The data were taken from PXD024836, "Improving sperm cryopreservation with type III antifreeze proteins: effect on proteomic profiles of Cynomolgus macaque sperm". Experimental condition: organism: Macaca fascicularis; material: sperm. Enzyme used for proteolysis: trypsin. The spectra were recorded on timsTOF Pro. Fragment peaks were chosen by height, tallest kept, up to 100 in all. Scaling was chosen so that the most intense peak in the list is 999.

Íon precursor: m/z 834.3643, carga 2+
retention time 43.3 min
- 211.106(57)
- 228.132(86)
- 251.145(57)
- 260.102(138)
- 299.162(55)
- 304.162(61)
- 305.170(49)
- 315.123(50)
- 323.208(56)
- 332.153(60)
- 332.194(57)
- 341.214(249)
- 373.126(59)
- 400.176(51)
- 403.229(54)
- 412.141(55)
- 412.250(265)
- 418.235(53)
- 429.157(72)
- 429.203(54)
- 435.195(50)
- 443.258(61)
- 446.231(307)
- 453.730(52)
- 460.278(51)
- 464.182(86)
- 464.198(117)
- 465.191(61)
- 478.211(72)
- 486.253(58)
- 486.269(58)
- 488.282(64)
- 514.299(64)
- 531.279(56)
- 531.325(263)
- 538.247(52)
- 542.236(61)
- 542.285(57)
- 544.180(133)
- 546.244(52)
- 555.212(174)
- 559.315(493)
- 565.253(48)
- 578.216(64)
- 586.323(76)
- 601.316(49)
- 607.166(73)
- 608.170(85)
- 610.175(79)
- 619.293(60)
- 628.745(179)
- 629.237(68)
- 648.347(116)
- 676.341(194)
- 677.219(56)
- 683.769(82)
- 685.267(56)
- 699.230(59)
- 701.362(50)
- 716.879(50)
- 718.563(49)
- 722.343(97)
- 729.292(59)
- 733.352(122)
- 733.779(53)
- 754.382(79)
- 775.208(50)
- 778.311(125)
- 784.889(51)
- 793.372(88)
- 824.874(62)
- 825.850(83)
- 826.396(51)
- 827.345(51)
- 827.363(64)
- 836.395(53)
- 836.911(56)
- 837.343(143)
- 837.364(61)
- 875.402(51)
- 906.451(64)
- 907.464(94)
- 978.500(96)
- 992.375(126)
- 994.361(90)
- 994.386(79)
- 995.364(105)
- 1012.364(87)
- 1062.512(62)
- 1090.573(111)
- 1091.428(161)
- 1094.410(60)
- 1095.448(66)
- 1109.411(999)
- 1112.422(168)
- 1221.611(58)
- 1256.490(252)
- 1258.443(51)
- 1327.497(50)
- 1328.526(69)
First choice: LNIAFPSDEDMC[Carbamidomethyl]QK (90%)
Precursor mass error: -11.4 ppm | Matched intensity: 41% | Residues the ladder does not order: L1-N2, S7-M11, C12-K14
Peak labels: 1109.411 is y9, 559.315 is b5, 412.250 is b4, 531.325 is a5, 1256.490 is y10, 341.214 is b3, 628.745 is y10²⁺, 555.212 is y9²⁺, 1091.428 is y9-H2O, 544.180 is internal PSDED, 995.364 is y8-H2O M+1, 994.361 is y8-H2O, 1012.364 is y8, 228.132 is b2, 825.850 is prec-NH3²⁺, 429.157 is internal PSDE, 211.106 is b2-NH3, 332.194 is internal IAF, 542.285 is b5-NH3, 323.208 is b3-H2O, 1327.497 is y11, 435.195 is y3